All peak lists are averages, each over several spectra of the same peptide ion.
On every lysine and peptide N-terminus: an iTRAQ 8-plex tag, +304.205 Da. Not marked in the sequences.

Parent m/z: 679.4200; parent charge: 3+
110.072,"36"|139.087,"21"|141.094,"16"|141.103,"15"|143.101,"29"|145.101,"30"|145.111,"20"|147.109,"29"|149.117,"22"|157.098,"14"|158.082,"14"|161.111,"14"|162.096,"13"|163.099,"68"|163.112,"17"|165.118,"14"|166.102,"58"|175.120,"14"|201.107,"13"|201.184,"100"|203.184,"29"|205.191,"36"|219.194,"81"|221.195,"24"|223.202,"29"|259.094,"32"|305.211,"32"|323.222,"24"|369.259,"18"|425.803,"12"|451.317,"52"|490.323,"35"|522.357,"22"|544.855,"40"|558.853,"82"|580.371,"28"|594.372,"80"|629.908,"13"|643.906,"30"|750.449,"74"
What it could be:
1) KLEHAVPMAK, almost certain
PTMs: only the fixed ones; Calculated mass: 2035.2380 Da; Intensity explained: 36%; Residues the ladder does not order: P7-M8
Annotated peaks:
110.072,"36" (imm. H)|139.087,"21" (unassigned)|141.094,"16" (unassigned)|141.103,"15" (unassigned)|143.101,"29" (unassigned)|145.101,"30" (unassigned)|145.111,"20" (unassigned)|147.109,"29" (unassigned)|149.117,"22" (unassigned)|157.098,"14" (unassigned)|158.082,"14" (unassigned)|161.111,"14" (unassigned)|162.096,"13" (unassigned)|163.099,"68" (unassigned)|163.112,"17" (unassigned)|165.118,"14" (unassigned)|166.102,"58" (unassigned)|175.120,"14" (unassigned)|201.107,"13" (unassigned)|201.184,"100" (unassigned)|203.184,"29" (unassigned)|205.191,"36" (unassigned)|219.194,"81" (unassigned)|221.195,"24" (unassigned)|223.202,"29" (unassigned)|259.094,"32" (unassigned)|305.211,"32" (cleaved tag)|323.222,"24" (unassigned)|369.259,"18" (b1++)|425.803,"12" (b2++)|451.317,"52" (y1)|490.323,"35" (b3++)|522.357,"22" (y2)|544.855,"40" (unassigned)|558.853,"82" (b4++)|580.371,"28" (unassigned)|594.372,"80" (b5++)|629.908,"13" (unassigned)|643.906,"30" (b6++)|750.449,"74" (y4)

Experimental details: This sample is of Escherichia coli origin. Fragmentation used: HCD.